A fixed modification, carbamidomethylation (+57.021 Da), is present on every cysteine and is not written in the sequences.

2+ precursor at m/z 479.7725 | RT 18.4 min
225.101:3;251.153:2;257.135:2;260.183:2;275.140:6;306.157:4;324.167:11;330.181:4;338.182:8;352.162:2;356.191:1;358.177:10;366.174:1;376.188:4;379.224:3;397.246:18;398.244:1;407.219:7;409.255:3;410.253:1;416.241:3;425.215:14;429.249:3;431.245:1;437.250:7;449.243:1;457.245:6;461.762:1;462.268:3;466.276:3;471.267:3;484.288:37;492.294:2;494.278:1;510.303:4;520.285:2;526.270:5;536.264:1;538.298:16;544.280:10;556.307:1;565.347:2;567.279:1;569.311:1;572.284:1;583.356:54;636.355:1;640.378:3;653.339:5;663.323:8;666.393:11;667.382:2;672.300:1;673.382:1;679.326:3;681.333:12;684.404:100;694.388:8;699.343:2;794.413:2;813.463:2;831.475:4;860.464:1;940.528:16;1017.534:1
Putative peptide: (fo)-VFTVSHIK
Match confidence: probable, 85%
Precursor mass error: +2.2 ppm; Bond coverage: 5 of 7; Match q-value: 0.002; Order not fixed by the main ion series: S5-H6, I7-K8
Annotation:
251.153  internal HI
275.140  b2
306.157  internal VSH-H2O
324.167  internal VSH
338.182  internal SHI
358.177  b3-H2O
376.188  b3
416.241  y7^2+
425.215  internal TVSH
437.250  internal VSHI
457.245  b4-H2O
466.276  y4-H2O
484.288  y4
544.280  b5-H2O
565.347  y5-H2O
583.356  y5
666.393  y6-H2O
667.382  y6-NH3
681.333  b6-H2O
684.404  y6
699.343  b6
794.413  b7-H2O
813.463  y7-H2O
831.475  y7

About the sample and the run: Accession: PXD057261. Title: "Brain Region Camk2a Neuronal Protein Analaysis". The sample material stems from Mus musculus. Sample details: extract: BONCAT-labelled protein enrichment (DBCO beads). Digestion: trypsin. Data acquired on timsTOF Pro.